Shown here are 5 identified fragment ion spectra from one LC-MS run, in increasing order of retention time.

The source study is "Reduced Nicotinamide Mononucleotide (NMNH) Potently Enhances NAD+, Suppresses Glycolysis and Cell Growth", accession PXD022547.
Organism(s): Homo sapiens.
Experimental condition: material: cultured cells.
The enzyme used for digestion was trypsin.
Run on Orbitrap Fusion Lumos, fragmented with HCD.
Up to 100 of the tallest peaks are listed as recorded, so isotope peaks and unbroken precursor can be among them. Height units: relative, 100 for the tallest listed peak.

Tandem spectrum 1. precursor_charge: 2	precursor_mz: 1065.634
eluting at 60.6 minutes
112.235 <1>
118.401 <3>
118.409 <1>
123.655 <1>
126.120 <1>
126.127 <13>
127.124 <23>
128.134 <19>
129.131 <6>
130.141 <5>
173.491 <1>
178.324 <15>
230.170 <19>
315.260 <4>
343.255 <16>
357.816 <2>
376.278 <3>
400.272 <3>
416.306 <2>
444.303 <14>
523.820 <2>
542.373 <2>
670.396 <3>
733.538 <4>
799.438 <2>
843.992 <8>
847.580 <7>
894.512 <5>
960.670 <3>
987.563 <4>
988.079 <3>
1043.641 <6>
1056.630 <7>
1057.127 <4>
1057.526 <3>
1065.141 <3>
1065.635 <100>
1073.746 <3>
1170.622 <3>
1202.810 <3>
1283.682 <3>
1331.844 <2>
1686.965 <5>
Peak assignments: 376.278 is y1; 733.538 is y2; 847.580 is y3; 960.670 is y4; 1073.746 is y5; 1202.810 is y6; 1331.844 is y7; 1686.965 is y10; 843.992 is y10++; 894.512 is y11++; 343.255 is b1; 444.303 is b2; 670.396 is b4; 799.438 is b5; 1057.526 is b7; 1170.622 is b8; 1283.682 is b9; 315.260 is a1; 416.306 is a2; 1056.630 is parent-H2O++; 1065.635 is parent++; 230.170 is intact tag; 126.120 is reporter; 126.127 is reporter; 127.124 is reporter; 128.134 is reporter; 129.131 is reporter; 130.141 is reporter; 1057.127 is parent-H2O++ isotope
Candidates, best first:
1. [+229.1629]-LTPEEEEILNK[+229.1629]K[+229.1629]	secure
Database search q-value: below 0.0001; Protein match: Small ribosomal subunit protein eS8 (RPS8, P62241); Position in protein: 129-140; Order taken from the database: P3-E4

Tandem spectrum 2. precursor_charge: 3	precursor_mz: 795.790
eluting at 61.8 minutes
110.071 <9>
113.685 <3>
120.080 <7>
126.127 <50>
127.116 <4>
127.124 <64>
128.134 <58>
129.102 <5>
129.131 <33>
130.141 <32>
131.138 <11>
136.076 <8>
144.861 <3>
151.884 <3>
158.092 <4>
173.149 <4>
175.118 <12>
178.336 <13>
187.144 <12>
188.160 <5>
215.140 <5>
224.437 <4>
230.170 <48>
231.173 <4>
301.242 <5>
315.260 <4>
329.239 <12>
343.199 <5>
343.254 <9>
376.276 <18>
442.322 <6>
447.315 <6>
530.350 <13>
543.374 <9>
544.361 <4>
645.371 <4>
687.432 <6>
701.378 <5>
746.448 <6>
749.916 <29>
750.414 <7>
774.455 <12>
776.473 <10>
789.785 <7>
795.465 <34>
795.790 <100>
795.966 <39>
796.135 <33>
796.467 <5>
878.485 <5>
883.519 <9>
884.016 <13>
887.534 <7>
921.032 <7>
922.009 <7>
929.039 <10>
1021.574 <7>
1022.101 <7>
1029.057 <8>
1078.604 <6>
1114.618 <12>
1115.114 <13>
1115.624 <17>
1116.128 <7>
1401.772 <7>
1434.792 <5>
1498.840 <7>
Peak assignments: 175.118 is y1; 1401.772 is y10; 701.378 is y10++; 1498.840 is y11; 749.916 is y11++; 878.485 is y14++; 922.009 is y15++; 1029.057 is y17++; 329.239 is b1; 442.322 is b2; 543.374 is b3; 687.432 is b5; 774.455 is b6; 887.534 is b7; 921.032 is b14++; 158.092 is y1-NH3; 301.242 is a1; 789.785 is parent-H2O+++; 795.790 is parent+++; 230.170 is intact tag; 126.127 is reporter; 127.124 is reporter; 128.134 is reporter; 129.131 is reporter; 130.141 is reporter; 131.138 is reporter; 231.173 is intact tag isotope; 750.414 is y11++ isotope
Candidates, best first:
1. [+229.1629]-VLTSGSLPPEK[+229.1629]SGEIWAR	secure
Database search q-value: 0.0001; Protein match: Cleavage stimulation factor subunit 3 (CSTF3, Q12996); Position in protein: 470-487; Order taken from the database: P9-E14, I15-A17

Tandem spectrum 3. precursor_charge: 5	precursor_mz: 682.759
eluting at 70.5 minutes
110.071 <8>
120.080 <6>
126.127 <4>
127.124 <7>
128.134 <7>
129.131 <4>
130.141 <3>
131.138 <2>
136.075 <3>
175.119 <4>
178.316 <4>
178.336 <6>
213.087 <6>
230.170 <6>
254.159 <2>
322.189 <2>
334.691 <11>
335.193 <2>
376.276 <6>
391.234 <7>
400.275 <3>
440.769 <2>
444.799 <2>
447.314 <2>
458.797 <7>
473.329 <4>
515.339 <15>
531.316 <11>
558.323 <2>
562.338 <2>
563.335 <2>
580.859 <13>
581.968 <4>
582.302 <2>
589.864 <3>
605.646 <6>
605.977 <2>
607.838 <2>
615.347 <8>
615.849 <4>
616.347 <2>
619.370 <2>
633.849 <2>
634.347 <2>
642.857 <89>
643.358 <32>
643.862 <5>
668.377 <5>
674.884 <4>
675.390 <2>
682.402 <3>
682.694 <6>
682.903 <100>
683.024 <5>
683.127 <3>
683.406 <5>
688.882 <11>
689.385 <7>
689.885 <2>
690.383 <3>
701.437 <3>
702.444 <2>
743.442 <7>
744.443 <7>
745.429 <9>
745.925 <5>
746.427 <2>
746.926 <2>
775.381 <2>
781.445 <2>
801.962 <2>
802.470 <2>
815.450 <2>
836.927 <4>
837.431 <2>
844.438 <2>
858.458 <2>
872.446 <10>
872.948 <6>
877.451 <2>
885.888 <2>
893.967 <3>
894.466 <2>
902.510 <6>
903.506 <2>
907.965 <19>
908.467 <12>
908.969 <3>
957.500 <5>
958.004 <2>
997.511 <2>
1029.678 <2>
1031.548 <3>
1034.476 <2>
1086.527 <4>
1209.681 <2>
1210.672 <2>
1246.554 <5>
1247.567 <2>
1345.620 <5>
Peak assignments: 175.119 is y1; 902.510 is y8; 1031.548 is y9; 642.857 is y11++; 400.275 is b2; 531.316 is b3; 668.377 is b4; 334.691 is b4++; 391.234 is b5++; 440.769 is b6++; 836.927 is b12++; 872.446 is b13++; 581.968 is b13+++; 907.965 is b14++; 605.646 is b14+++; 957.500 is b15++; 633.849 is y11-H2O++; 634.347 is y11-NH3++; 997.511 is b16-NH3++; 213.087 is int. PD; 254.159 is int. PR; 110.071 is imm. H; 120.080 is imm. F; 136.075 is imm. Y; 230.170 is intact tag; 126.127 is reporter; 127.124 is reporter; 128.134 is reporter; 129.131 is reporter; 130.141 is reporter; 131.138 is reporter; 335.193 is b4++ isotope; 582.302 is b13+++ isotope; 605.977 is b14+++ isotope; 643.358 is y11++ isotope; 643.862 is y11++ 2nd isotope; 837.431 is b12++ isotope; 872.948 is b13++ isotope; 903.506 is y8 isotope; 908.467 is b14++ isotope; 908.969 is b14++ 2nd isotope; 958.004 is b15++ isotope
Candidates, best first:
1. [+229.1629]-VAMHLVC[+57.0215]PSRYEAAVPDPREPGEFALLR	secure
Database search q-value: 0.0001; Protein match: Beta-1,4-glucuronyltransferase 1 (B4GAT1, O43505); Position in protein: 153-180; Order taken from the database: V1-A2, C7-E12, P16-D17, P18-R19, P21-L27

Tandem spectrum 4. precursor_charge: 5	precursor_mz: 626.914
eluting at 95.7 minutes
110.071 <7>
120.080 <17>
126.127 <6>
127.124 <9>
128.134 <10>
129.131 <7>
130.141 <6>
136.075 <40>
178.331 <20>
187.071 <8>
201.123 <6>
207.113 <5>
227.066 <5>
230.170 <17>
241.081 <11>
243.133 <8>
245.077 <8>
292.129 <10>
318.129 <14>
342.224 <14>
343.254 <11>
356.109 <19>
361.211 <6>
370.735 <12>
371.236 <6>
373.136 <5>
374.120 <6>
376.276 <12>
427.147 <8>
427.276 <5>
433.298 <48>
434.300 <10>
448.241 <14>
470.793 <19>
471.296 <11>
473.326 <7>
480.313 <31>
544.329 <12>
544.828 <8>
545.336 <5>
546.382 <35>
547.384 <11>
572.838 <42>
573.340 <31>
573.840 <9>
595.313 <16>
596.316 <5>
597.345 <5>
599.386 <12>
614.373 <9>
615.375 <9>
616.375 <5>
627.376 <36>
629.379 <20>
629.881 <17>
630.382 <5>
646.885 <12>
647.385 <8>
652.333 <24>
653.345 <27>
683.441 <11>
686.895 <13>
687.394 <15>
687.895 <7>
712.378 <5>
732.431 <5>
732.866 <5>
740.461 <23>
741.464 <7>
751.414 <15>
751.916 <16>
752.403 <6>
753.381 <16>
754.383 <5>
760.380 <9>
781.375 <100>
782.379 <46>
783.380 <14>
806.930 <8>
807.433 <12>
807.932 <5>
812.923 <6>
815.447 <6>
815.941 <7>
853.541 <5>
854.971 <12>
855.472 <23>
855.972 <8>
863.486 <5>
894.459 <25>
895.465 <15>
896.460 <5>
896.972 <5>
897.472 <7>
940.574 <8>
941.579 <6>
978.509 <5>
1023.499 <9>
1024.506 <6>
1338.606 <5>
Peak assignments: 376.276 is y1; 433.298 is y2; 546.382 is y3; 683.441 is y4; 342.224 is y4++; 740.461 is y5; 370.735 is y5++; 853.541 is y6; 427.276 is y6++; 940.574 is y7; 470.793 is y7++; 544.329 is y8++; 572.838 is y9++; 629.379 is y10++; 686.895 is y11++; 751.414 is y12++; 815.447 is y13++; 361.211 is b1; 448.241 is b2; 595.313 is b3; 652.333 is b4; 781.375 is b5; 894.459 is b6; 1023.499 is b7; 1338.606 is b10; 806.930 is y13-NH3++; 753.381 is a5; 187.071 is int. GE; 201.123 is int. SL; 227.066 is int. ED-H2O; 243.133 is int. EI; 245.077 is int. ED; 292.129 is int. YQ; 356.109 is int. EED-H2O; 373.136 is int. QED; 374.120 is int. EED; 110.071 is imm. H; 120.080 is imm. F; 136.075 is imm. Y; 230.170 is intact tag; 126.127 is reporter; 127.124 is reporter; 128.134 is reporter; 129.131 is reporter; 130.141 is reporter; 371.236 is y5++ isotope; 434.300 is y2 isotope; 471.296 is y7++ isotope; 544.828 is y8++ isotope; 547.384 is y3 isotope; 573.340 is y9++ isotope; 573.840 is y9++ 2nd isotope; 596.316 is b3 isotope; 629.881 is y10++ isotope; 630.382 is y10++ 2nd isotope; 687.394 is y11++ isotope; 687.895 is y11++ 2nd isotope; 741.464 is y5 isotope; 751.916 is y12++ isotope; 754.383 is a5 isotope; 782.379 is b5 isotope; 783.380 is b5 2nd isotope; 807.433 is y13-NH3++ isotope; 807.932 is y13-NH3++ 2nd isotope; 895.465 is b6 isotope; 941.579 is y7 isotope; 1024.506 is b7 isotope
Candidates, best first:
1. [+229.1629]-MSFGEIEEDAYQEDLGFSLGHLGK[+229.1629]	secure
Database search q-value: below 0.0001; Protein match: U4/U6 small nuclear ribonucleoprotein Prp31 (PRPF31, Q8WWY3); Position in protein: 378-401; Order taken from the database: E8-A10

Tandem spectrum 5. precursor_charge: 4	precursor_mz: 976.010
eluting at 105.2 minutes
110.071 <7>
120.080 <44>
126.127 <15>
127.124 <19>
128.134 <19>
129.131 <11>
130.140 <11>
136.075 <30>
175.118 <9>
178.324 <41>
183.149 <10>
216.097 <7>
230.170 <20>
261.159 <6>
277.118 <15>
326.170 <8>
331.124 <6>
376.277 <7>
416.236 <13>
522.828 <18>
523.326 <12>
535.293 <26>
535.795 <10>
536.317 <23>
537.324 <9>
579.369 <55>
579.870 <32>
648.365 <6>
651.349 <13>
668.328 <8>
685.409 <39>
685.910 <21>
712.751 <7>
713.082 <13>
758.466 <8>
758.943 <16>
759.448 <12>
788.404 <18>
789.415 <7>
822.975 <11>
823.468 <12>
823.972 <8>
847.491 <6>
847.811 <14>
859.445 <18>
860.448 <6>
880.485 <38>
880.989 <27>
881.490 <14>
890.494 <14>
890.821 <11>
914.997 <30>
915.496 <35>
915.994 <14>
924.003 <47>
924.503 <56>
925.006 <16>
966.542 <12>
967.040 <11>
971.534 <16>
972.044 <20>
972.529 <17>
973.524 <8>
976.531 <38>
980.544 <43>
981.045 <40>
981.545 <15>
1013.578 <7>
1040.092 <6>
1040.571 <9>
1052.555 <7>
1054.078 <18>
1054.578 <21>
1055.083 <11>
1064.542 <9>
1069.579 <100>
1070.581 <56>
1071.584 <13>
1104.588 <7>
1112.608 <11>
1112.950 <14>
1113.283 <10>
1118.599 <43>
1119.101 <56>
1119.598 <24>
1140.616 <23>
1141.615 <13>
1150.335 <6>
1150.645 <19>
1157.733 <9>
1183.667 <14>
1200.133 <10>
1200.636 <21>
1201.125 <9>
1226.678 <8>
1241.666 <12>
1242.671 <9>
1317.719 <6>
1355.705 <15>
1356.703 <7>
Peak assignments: 175.118 is y1; 536.317 is y4; 651.349 is y5; 788.404 is y6; 859.445 is y7; 972.529 is y8; 1069.579 is y9; 535.293 is y9++; 1140.616 is y10; 1241.666 is y11; 1355.705 is y12; 416.236 is b2; 522.828 is b6++; 1157.733 is b7; 579.369 is b7++; 685.409 is b9++; 758.943 is b10++; 822.975 is b11++; 880.485 is b12++; 924.003 is b13++; 980.544 is b14++; 1054.078 is b15++; 1118.599 is b16++; 1200.133 is b17++; 1052.555 is y9-NH3; 914.997 is b13-H2O++; 971.534 is b14-H2O++; 216.097 is int. NT; 261.159 is int. IF; 277.118 is int. FE; 326.170 is int. LPD; 331.124 is int. QDS; 110.071 is imm. H; 120.080 is imm. F; 136.075 is imm. Y; 230.170 is intact tag; 126.127 is reporter; 127.124 is reporter; 128.134 is reporter; 129.131 is reporter; 130.140 is reporter; 523.326 is b6++ isotope; 535.795 is y9++ isotope; 537.324 is y4 isotope; 579.870 is b7++ isotope; 685.910 is b9++ isotope; 759.448 is b10++ isotope; 860.448 is y7 isotope; 880.989 is b12++ isotope; 881.490 is b12++ 2nd isotope; 915.496 is b13-H2O++ isotope; 915.994 is b13-H2O++ 2nd isotope; 924.503 is b13++ isotope; 925.006 is b13++ 2nd isotope; 972.044 is b14-H2O++ isotope; 981.045 is b14++ isotope; 981.545 is b14++ 2nd isotope; 1054.578 is b15++ isotope; 1055.083 is b15++ 2nd isotope; 1070.581 is y9 isotope; 1071.584 is y9 2nd isotope; 1119.101 is b16++ isotope; 1119.598 is b16++ 2nd isotope; 1141.615 is y10 isotope; 1200.636 is b17++ isotope; 1242.671 is y11 isotope; 1356.703 is y12 isotope
Candidates, best first:
1. [+229.1629]-ADTGLK[+229.1629]LPDFQDSIFEYFNTAPLAHDLTFR	secure
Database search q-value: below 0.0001; Protein match: Serine/threonine-protein kinase MRCK beta (CDC42BPB, Q9Y5S2); Position in protein: 938-967; Order taken from the database: A1-D2, T3-K6, P8-D9, L27-F29